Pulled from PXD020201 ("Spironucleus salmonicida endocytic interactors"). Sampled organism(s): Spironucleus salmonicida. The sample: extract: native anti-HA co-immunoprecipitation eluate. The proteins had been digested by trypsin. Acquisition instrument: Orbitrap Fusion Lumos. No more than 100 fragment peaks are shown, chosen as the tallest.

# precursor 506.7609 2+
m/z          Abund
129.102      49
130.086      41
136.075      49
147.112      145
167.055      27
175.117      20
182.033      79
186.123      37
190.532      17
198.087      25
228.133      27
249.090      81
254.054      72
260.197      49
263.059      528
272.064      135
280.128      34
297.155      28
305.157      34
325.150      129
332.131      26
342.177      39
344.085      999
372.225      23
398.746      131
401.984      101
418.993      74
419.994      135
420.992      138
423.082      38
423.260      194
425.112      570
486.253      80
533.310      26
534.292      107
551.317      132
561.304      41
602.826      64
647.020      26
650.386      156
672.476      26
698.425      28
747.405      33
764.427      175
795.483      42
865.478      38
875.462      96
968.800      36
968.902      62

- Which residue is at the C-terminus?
  Lysine, symbol K.

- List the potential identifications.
  M[+15.9949]TNVQYIK
Estimated confidence: 99%
Alternatives: -

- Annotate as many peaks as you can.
  147.112 [y1] | 260.197 [y2] | 423.260 [y3] | 551.317 [y4] | 650.386 [y5] | 764.427 [y6] | 865.478 [y7] | 249.090 [b2] | 129.102 [y1-18] | 130.086 [y1-17] | 533.310 [y4-18] | 534.292 [y4-17] | 747.405 [y6-17] | 342.177 [int. NVQ] | 136.075 [immonium Y]

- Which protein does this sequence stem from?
  Uncharacterized protein (SS50377_13359, V6LPL2), residues 133 to 140.

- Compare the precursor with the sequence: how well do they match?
  The calculated m/z comes out at 506.7602, for an error of +1.3 ppm.

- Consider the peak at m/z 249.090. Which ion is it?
  At m/z 249.090 the ion is b2, which denotes the first 2 residues (MT), charge 1+.